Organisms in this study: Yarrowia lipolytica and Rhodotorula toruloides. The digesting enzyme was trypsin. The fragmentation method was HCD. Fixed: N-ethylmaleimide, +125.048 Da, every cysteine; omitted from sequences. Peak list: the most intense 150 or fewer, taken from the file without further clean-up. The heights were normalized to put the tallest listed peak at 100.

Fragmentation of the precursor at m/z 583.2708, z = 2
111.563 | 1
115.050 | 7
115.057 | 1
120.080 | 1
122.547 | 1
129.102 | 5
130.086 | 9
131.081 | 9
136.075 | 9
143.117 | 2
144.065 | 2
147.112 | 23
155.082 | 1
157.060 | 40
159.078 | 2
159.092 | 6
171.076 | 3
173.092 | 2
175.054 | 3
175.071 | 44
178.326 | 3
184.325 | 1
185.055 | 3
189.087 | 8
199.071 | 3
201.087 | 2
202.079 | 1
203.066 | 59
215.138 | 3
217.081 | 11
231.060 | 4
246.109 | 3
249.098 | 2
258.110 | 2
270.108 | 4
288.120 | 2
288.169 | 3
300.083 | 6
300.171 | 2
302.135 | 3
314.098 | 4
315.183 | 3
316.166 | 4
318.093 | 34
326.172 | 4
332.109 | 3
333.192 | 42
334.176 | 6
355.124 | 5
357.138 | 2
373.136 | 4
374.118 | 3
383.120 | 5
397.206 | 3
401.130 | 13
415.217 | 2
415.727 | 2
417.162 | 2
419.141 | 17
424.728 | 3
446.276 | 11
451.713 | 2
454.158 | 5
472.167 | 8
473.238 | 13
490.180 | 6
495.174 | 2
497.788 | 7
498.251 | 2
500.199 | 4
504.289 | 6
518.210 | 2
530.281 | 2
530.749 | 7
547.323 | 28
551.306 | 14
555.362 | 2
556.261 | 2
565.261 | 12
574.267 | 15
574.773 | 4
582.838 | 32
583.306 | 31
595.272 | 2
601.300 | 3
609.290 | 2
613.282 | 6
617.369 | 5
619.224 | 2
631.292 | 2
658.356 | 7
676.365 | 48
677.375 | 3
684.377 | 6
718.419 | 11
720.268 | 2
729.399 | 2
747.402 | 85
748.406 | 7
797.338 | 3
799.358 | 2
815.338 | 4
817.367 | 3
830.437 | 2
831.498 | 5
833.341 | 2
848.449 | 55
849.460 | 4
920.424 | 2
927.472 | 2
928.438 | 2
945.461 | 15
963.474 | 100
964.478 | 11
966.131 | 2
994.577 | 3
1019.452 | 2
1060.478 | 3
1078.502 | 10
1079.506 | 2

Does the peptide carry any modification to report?
No, none to report.

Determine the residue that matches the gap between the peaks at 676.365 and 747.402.
They sit 71.037 apart, and that matches alanine (A) (residue mass 71.037).

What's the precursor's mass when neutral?
1164.527 Da, from (m/z − 1.00728) × 2.

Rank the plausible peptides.
1. SDDTAETLWK	99%

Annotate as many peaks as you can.
ion	m/z
y1 +K	147.112
y2 +W	333.192
y3 +L	446.276
y4 +T	547.323
y5 +E	676.365
y6 +A	747.402
y7 +T	848.449
y7++	424.728
y8 +D	963.474
y9 +D	1078.502
b2 +SD	203.066
b3 +D	318.093
b4 +T	419.141
b5 +A	490.180
b6 +E	619.224
b7 +T	720.268
y1-H2O	129.102
y1-NH3	130.086
y2-H2O	315.183
y2-NH3	316.166
y5-H2O	658.356
y6-H2O	729.399
y7-H2O	830.437
y7-H2O++	415.727
y8-H2O	945.461
y8-H2O++	473.238
y9-H2O++	530.749
b2-H2O	185.055
b3-H2O	300.083
b4-H2O	401.130
b5-H2O	472.167
b8-H2O	815.338
a2	175.071
parent-H2O++	574.267
int TA-H2O	155.082
int TA	173.092
int DT-CO	189.087
int DT-H2O	199.071
int AE	201.087
int TL	215.138
int DT	217.081
int DD	231.060
int DTA-H2O	270.108
int DTA	288.120
int LW	300.171
int TAE	302.135
int DDT-H2O	314.098
int DDT	332.109
int AETL	415.217
int DTAE	417.162
immonium W	159.092
parent-H2O++ isotope	574.773
y5 isotope	677.375
y6 isotope	748.406
y7 isotope	849.460
y8 isotope	964.478
y9 isotope	1079.506
Apparently also in the isolation window: GLYLTLSGGRK (2+, m/z 582.84): b3 334.176, y5 504.289, y6 617.369, y7 718.419, y8 831.498